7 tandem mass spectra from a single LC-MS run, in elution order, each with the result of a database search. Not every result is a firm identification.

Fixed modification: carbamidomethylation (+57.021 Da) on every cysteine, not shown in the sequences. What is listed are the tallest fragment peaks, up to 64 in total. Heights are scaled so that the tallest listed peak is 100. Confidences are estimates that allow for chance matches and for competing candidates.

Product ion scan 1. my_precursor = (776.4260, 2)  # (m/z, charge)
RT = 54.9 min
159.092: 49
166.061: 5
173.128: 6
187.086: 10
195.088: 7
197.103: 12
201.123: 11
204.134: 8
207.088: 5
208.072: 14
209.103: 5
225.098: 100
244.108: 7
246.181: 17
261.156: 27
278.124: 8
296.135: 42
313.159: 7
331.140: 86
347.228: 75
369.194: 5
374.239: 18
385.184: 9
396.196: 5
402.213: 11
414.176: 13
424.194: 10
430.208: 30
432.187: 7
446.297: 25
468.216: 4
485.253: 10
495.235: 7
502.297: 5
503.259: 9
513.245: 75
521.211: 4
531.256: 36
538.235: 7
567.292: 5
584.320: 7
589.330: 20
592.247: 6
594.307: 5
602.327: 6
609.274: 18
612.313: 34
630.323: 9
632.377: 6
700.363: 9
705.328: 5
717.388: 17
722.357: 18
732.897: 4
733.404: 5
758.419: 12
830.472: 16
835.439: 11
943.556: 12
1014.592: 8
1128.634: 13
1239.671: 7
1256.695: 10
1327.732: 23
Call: FSNLPAYAFPRLR
P(correct): 15%
Other possibilities: LNLPFDSYRVSIK - 10%
The fragments do not clearly separate these candidates.
Marked peaks (best match):
* 630.32 = b6
* 331.14 = b3-18
* 612.31 = b6-18
* 602.33 = a6

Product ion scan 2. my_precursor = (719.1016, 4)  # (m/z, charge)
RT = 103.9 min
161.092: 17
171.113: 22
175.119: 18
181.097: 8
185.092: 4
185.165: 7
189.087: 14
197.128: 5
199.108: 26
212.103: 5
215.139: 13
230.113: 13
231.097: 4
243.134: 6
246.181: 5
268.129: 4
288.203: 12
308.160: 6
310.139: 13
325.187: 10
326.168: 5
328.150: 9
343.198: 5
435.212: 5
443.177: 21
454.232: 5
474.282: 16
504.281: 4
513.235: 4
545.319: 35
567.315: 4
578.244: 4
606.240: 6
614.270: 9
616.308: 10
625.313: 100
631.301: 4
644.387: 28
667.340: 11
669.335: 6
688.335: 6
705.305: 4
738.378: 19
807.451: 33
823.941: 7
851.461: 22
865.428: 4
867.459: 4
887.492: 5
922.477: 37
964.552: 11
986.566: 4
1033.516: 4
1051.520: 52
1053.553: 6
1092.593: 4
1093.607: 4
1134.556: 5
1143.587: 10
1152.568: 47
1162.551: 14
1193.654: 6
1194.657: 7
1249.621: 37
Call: unknown

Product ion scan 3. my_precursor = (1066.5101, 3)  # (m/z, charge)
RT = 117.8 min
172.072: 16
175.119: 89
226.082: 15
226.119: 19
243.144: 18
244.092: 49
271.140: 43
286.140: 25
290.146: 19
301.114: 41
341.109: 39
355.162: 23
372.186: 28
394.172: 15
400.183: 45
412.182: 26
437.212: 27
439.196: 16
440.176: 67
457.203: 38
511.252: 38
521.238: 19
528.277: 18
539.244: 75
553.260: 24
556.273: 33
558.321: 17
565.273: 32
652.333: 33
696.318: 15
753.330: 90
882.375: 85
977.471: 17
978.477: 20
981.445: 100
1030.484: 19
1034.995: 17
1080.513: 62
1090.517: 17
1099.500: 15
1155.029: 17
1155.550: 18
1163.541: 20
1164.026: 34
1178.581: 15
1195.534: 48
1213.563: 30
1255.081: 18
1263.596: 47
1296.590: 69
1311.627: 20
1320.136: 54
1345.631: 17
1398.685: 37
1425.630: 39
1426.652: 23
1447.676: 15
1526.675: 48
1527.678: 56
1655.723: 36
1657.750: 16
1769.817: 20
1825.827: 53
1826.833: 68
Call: unknown
Seems to contain ions of: VGNEGVITVEENKGLETETDVVEGMQFDR [z=3] - y1 175.12, b3 271.14, y2 290.15, b4 400.18, y3 437.21, b5 457.20, b6 556.27, y4 565.27, y5 696.32, y6 753.33, y7 882.38, y8 981.45, y9 1080.51, y10 1195.53, y11 1296.59, y12 1425.63, y13 1526.68, y14 1655.72, y16 1825.83

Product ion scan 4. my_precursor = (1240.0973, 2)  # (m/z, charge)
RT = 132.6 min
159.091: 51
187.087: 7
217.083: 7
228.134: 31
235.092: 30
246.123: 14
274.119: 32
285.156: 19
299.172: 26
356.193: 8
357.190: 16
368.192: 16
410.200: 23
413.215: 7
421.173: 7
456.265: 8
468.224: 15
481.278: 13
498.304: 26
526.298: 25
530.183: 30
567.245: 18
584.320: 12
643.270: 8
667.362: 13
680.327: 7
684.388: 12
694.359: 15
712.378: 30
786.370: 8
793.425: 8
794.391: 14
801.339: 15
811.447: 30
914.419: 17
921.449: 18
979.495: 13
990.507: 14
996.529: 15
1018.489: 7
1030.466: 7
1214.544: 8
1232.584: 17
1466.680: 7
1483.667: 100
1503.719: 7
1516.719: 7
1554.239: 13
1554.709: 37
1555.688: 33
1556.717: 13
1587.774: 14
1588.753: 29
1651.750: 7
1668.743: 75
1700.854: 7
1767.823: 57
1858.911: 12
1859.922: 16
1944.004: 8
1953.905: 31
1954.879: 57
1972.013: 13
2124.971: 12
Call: no confident match

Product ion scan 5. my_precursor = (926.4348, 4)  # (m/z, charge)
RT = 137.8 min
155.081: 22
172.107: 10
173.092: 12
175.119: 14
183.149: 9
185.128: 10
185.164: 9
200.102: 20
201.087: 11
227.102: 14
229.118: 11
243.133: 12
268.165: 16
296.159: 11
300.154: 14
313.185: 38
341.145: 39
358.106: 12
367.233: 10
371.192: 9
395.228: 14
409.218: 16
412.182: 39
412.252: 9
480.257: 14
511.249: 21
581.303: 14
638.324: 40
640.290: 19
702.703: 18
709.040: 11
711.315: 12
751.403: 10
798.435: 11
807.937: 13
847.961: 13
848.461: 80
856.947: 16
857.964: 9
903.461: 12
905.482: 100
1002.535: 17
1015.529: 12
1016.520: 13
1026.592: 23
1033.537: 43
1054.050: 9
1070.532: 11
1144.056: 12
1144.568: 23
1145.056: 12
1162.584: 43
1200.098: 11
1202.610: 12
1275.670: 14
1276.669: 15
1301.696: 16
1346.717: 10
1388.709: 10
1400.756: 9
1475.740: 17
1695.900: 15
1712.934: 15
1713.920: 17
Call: none found
Seems to contain ions of: QALVAEVPHLAQIDQVPENAVEALEQGPLGTASFR [z=4] - y1 175.12, b2 200.10, b3 313.19, y3 409.22, b4 412.25, y4 480.26, y5 581.30, y6 638.32, y8 848.46, y9 905.48, y10 1033.54, y11 1162.58, y12 1275.67, y14 1475.74, b16 1712.93

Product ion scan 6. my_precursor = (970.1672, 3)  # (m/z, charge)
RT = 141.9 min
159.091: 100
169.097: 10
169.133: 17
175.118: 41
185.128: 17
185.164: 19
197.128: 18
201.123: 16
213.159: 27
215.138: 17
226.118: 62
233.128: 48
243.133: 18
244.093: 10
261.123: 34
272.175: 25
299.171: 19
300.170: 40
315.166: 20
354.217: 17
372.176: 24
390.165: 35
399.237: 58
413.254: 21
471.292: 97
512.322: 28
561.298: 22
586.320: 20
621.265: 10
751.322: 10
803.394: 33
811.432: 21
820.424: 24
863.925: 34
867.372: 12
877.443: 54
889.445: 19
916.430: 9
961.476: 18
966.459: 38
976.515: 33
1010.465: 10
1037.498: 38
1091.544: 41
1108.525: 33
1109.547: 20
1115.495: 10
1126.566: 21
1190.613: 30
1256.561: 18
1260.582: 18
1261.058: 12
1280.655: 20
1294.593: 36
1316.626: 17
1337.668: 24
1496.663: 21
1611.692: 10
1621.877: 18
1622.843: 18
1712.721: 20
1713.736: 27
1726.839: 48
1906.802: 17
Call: unidentified
Seems to contain ions of: VLWLLEELGQPYEFVDVGPHDPQVK [z=3] - b2 213.16, b3 399.24, y4 471.29, b4 512.32, y5 586.32, y9 976.52, y10 1091.54, y11 1190.61, y15 1726.84

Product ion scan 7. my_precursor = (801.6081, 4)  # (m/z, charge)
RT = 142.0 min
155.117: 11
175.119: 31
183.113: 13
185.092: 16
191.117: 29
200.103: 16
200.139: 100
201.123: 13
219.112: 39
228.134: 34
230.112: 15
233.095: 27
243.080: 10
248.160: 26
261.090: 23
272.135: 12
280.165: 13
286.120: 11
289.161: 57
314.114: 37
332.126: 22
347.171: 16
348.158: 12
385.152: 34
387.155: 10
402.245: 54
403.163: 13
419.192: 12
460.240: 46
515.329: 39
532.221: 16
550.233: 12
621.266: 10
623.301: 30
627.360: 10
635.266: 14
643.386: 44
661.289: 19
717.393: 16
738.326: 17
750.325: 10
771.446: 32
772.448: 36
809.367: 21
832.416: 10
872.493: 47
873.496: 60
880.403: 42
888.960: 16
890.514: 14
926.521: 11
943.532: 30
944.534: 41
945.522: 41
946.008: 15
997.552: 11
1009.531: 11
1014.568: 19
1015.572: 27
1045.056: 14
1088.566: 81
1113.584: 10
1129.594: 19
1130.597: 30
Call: no confident match

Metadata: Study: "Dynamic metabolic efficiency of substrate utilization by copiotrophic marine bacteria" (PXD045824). Organisms in this study: Alteromonas macleodii and Ruegeria pomeroyi DSS-3. The protease here was trypsin. What were the spectra measured on? Orbitrap Fusion.